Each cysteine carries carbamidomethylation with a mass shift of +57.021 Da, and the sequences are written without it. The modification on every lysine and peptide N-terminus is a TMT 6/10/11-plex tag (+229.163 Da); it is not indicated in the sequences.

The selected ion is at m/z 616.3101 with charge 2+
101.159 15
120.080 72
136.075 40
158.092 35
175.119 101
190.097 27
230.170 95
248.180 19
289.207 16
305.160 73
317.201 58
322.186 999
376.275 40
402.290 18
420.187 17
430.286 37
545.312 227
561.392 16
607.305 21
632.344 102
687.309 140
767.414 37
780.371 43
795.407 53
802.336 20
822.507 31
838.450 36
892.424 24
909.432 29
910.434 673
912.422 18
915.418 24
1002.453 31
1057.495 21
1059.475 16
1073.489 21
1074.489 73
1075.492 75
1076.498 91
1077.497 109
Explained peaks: 175.119 is y1, 322.186 is y2, 687.309 is y5, 802.336 is y6, 915.418 is y7, 317.201 is b1, 430.286 is b2, 545.312 is b3, 632.344 is b4, 795.407 is b5, 910.434 is b6, 1057.495 is b7, 158.092 is y1-NH3, 305.160 is y2-NH3, 420.187 is y3-NH3, 892.424 is b6-H2O, 289.207 is a1, 402.290 is a2, 767.414 is a5, 607.305 is p-H2O^2, 120.080 is imm. F, 136.075 is imm. Y, 230.170 is cleaved tag
Leading candidate: SLDSYDFR
How sure: 99%
PTMs: only the fixed ones
Calculated mass: 1230.6084 Da
Bonds covered: 7 of 7
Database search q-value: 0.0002

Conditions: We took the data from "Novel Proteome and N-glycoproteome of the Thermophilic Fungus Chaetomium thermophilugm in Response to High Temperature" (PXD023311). The sample was prepared from Thermochaetoides thermophila. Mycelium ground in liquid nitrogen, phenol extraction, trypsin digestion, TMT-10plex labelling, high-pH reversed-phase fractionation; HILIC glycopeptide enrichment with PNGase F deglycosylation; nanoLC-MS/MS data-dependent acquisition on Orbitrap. Recorded for this sample: strain: CGMCC 3.17990; material: mycelium; medium: CCM medium; time: 3 days growth; temperature: 30, 50 and 55 °C mixed in one TMT set; fraction: 14. Protease used: trypsin. MS instrument: Q Exactive Plus | fragmentation: HCD.